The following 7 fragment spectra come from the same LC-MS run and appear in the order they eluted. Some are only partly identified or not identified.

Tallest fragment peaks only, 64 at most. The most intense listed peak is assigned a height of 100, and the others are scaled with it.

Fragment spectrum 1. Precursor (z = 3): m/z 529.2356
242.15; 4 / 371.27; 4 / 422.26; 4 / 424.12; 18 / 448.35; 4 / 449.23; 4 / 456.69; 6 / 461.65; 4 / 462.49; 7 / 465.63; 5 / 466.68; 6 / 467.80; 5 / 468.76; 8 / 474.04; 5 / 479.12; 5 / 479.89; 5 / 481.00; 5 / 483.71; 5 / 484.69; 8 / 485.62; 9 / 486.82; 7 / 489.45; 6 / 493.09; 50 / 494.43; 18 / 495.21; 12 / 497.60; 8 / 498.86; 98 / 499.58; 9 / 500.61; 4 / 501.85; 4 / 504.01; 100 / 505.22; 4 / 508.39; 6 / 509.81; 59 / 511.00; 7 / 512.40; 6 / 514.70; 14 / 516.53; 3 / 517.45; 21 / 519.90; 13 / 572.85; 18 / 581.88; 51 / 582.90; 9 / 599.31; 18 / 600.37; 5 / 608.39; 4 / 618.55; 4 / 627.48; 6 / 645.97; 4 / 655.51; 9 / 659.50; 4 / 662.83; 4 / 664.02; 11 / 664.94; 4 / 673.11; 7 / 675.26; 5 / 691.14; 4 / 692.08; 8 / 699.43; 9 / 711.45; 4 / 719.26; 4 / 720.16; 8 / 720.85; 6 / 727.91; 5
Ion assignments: no assignments
Best match: no confident match

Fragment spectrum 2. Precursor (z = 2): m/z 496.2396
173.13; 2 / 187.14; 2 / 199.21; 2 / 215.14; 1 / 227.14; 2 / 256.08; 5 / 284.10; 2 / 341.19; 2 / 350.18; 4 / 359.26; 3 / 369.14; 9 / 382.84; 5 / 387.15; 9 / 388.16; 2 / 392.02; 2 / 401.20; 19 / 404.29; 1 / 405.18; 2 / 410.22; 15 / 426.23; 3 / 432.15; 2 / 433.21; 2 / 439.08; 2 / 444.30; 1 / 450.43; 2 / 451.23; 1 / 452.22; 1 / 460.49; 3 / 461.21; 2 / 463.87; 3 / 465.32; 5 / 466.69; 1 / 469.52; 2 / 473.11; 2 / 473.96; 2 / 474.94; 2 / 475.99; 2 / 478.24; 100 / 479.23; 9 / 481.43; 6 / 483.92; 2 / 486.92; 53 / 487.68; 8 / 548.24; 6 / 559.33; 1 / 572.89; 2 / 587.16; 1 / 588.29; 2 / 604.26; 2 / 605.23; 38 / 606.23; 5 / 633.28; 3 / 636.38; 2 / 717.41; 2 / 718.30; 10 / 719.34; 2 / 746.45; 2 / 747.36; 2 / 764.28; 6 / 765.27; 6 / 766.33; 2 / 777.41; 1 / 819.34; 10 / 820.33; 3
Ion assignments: no assignments
Best match: not identified

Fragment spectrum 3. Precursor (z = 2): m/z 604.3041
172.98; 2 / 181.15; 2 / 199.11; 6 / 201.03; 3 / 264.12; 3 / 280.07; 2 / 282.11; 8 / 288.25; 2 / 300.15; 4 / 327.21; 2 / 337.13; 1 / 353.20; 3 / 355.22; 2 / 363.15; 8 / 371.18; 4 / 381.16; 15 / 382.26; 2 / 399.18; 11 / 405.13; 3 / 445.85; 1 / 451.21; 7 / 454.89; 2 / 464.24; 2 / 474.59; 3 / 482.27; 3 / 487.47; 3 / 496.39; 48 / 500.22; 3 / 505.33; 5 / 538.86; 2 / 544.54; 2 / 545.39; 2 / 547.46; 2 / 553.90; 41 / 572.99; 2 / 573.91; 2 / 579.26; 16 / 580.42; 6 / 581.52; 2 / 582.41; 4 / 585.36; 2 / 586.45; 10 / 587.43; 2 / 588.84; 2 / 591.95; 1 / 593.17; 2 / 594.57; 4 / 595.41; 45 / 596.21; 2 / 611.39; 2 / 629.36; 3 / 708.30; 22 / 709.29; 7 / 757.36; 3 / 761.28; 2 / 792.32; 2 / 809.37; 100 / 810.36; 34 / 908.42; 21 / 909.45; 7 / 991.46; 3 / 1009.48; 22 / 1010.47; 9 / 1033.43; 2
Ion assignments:
451.21	y3 +M[+31.9898]LR
579.26	y4 +Q
708.30	y5 +E
809.37	y6 +T
405.13	y6++
908.42	y7 +V
1009.48	y8 +T
505.33	y8++
553.90	y9++ +P
199.11	b2 +TP
300.15	b3 +T
399.18	b4 +V
500.22	b5 +T
629.36	b6 +E
757.36	b7 +Q
1033.43	b9 +M[+31.9898]L
991.46	y8-H2O
496.39	y8-H2O++
282.11	b3-H2O
381.16	b4-H2O
482.27	b5-H2O
371.18	a4
595.41	precursor-H2O++
382.26	b4-H2O iso1
580.42	y4 iso1
709.29	y5 iso1
810.36	y6 iso1
909.45	y7 iso1
1010.47	y8 iso1
Best match: TPTVTEQM[+31.9898]LR (confidence 0.90)
Mass error: +1.8 ppm; Backbone bonds with an ion: 8 of 9; Protein's organism: Mycobacterium tuberculosis

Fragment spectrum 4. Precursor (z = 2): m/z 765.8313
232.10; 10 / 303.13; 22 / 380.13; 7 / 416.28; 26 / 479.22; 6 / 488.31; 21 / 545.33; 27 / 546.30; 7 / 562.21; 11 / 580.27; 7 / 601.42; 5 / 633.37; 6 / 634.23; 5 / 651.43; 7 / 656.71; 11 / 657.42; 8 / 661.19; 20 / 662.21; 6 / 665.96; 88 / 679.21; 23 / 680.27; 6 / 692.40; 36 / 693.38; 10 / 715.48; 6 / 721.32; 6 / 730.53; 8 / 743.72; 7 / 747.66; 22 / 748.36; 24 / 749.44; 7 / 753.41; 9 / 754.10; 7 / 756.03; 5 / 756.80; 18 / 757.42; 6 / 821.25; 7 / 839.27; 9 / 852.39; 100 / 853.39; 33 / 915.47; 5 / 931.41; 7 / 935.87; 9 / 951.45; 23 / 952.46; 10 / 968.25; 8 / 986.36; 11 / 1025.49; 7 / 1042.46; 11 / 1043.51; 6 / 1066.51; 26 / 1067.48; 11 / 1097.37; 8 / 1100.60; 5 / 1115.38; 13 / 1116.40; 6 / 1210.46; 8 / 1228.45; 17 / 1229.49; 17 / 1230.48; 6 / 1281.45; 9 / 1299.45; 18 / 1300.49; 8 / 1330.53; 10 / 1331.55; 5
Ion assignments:
232.10	y2 +GR
303.13	y3 +A
416.28	y4 +L
545.33	y5 +E
692.40	y6 +F
852.39	y7 +C[+57.0215]
951.45	y8 +V
1066.51	y9 +D
1229.49	y10 +M[+31.9898]
1330.53	y11 +T
665.96	y11++
730.53	y12++ +E
580.27	b5
679.21	b6 +V
839.27	b7 +C[+57.0215]
986.36	b8 +F
1115.38	b9 +E
1228.45	b10 +L
1299.45	b11 +A
721.32	y12-H2O++
562.21	b5-H2O
661.19	b6-H2O
821.25	b7-H2O
968.25	b8-H2O
1097.37	b9-H2O
1210.46	b10-H2O
1281.45	b11-H2O
756.80	precursor-H2O++
546.30	y5 iso1
662.21	b6-H2O iso1
680.27	b6 iso1
693.38	y6 iso1
853.39	y7 iso1
952.46	y8 iso1
1067.48	y9 iso1
1116.40	b9 iso1
1230.48	y10 iso1
1300.49	b11 iso1
1331.55	y11 iso1
Best match: AETM[+31.9898]DVC[+57.0215]FELAGR (confidence 0.90)
Mass error: -0.6 ppm; Backbone bonds with an ion: 11 of 12; Protein's organism: Mycobacterium tuberculosis

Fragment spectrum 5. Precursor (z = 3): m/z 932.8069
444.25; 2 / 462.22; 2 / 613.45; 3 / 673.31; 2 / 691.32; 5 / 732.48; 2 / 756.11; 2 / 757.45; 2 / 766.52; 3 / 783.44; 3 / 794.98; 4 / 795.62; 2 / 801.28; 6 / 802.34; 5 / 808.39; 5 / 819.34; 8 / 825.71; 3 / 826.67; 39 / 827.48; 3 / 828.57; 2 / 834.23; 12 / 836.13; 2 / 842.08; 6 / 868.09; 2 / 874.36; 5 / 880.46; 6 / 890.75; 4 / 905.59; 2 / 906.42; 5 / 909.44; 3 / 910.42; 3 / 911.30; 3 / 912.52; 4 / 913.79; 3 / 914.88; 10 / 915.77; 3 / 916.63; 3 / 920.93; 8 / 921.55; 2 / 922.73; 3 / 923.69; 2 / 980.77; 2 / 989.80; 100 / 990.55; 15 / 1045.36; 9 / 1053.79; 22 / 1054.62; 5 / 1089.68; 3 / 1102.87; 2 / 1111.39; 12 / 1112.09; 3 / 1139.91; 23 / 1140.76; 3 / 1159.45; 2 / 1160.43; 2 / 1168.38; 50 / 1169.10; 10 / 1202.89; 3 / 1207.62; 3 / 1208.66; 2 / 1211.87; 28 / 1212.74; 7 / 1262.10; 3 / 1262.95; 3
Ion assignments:
613.45	y5
756.11	y14++
834.23	y16++ +GV
890.75	y17++ +L
989.80	y19++ +PT
1053.79	y20++ +Q
1111.39	y21++ +D
1139.91	y22++ +G
1168.38	y23++ +G
1211.87	y24++ +S
462.22	b5
691.32	b8 +GGD
819.34	b9 +Q
673.31	b8-H2O
801.28	b9-H2O
Best match: SADTSGGDQPTLGVASLEVAVLDANRPR (confidence 0.90)
Mass error: -2.2 ppm; Backbone bonds with an ion: 10 of 27; Protein's organism: Mycobacterium tuberculosis

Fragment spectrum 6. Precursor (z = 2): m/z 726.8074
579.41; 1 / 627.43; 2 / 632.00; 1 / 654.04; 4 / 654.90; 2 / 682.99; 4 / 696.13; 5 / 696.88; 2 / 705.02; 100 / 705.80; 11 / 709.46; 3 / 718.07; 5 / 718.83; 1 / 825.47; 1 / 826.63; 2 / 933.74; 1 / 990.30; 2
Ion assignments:
718.07	precursor-H2O++
Best match: TVMENFVAFVDK + an iron(III) ion in place of three protons (+52.911 Da) (site open) (confidence 0.40) or none of these (confidence 0.60)

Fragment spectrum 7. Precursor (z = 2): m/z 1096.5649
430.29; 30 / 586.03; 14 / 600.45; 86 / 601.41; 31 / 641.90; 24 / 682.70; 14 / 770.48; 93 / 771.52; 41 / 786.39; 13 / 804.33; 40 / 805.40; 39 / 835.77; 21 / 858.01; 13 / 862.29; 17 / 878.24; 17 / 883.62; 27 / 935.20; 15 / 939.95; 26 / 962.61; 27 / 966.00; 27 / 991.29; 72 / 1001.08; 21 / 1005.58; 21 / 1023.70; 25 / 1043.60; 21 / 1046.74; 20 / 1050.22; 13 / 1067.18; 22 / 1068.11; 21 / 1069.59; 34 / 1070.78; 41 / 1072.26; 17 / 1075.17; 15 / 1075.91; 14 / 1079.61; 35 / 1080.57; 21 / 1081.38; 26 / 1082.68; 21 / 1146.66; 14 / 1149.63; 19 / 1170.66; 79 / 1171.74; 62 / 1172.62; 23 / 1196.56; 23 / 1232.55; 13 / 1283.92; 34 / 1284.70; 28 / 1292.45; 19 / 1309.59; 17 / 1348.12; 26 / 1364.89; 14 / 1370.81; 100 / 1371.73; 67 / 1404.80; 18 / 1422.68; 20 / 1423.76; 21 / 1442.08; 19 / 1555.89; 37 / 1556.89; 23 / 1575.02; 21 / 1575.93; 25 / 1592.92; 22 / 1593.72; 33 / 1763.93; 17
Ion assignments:
430.29	y4
600.45	y6 +AV
770.48	y8 +GI
883.62	y9 +L
1069.59	y11 +DA
1170.66	y12 +T
586.03	y12++
1283.92	y13 +L
1370.81	y14 +S
1555.89	y16 +NA
1309.59	b12
1422.68	b13 +L
804.33	b7-H2O
1292.45	b12-NH3
601.41	y6 iso1
771.52	y8 iso1
1171.74	y12 iso1
1371.73	y14 iso1
1556.89	y16 iso1
Best match: [+57.0215]-ESYAENASLTDALGIAVAALR (confidence 0.40) or E[+57.0215]SYAENASLTDALGIAVAALR (confidence 0.15) or ESYAE[+57.0215]NASLTDALGIAVAALR (confidence 0.05) or none of these (confidence 0.40)

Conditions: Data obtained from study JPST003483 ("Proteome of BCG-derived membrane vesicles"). The sample was obtained from Mycobacterium tuberculosis variant bovis BCG. Conditions of this sample: strain: BCG; material: membrane vesicles; extract: SDS-PAGE in-gel tryptic digest. Digest: trypsin. The peptides were measured on LTQ Orbitrap Velos Pro. Expect fragment mass errors of up to 0.5 m/z.